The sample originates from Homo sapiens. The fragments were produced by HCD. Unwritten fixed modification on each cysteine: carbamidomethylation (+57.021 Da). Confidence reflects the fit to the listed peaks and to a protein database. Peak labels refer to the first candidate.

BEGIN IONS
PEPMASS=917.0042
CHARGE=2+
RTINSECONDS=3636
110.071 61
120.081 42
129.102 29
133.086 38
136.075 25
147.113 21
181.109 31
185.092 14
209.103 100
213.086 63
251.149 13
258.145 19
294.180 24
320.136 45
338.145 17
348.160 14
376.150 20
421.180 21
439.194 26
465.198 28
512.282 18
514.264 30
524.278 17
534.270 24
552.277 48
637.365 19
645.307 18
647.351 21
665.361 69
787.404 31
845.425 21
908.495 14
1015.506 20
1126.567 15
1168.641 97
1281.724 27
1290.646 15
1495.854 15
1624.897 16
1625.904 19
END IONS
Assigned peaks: [(147.113, "y1"), (294.180, "y2"), (514.264, "y4"), (645.307, "y5"), (845.425, "y7"), (1168.641, "y10"), (1281.724, "y11"), (1495.854, "y13"), (1624.897, "y14"), (209.103, "b2"), (338.145, "b3"), (439.194, "b4"), (552.277, "b5"), (665.361, "b6"), (129.102, "y1-H2O"), (320.136, "b3-H2O"), (421.180, "b4-H2O"), (534.270, "b5-H2O"), (647.351, "b6-H2O"), (181.109, "a2"), (524.278, "a5"), (637.365, "a6"), (908.495, "precursor-NH3++"), (110.071, "imm(H)"), (120.081, "imm(F)"), (136.075, "imm(Y)"), (1625.904, "y14 13C")]
Matches:
- HAETLLPLLSLMGYFK - near certain, 99%
Modified residues: none
Mass error: +1.8 ppm
Matched intensity: 74%
Bond coverage: 10 of 15
Protein's organism: Homo sapiens
Order not fixed by the main ion series: H1-A2, P7-L9, S10-L11, G13-Y14